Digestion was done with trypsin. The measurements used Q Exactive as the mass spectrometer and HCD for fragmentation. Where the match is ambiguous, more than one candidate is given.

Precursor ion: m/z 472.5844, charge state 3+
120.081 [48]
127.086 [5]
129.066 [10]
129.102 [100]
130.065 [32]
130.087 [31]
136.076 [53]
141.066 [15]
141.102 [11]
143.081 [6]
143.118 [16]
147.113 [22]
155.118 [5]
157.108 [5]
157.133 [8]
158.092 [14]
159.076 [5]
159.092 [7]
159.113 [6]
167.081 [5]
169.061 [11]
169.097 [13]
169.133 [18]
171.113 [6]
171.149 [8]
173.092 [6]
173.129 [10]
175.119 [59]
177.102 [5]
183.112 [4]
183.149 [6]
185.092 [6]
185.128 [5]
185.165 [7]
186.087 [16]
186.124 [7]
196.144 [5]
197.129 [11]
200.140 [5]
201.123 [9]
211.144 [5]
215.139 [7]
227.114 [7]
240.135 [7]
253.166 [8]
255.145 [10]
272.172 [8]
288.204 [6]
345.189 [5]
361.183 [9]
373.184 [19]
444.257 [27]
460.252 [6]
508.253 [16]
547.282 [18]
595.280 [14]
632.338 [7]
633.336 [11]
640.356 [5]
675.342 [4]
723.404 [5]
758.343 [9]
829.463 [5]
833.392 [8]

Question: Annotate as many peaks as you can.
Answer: 175.119 y1; 272.172 y2; 460.252 y4; 547.282 y5; 675.342 y6; 201.123 b2; 640.356 b5; 157.108 y1-H2O; 158.092 y1-NH3; 255.145 y2-NH3; 183.112 b2-H2O; 173.129 a2; 159.092 Imm-W

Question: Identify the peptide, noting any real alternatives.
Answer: LSRPWTQSTSPR (very high, 99%)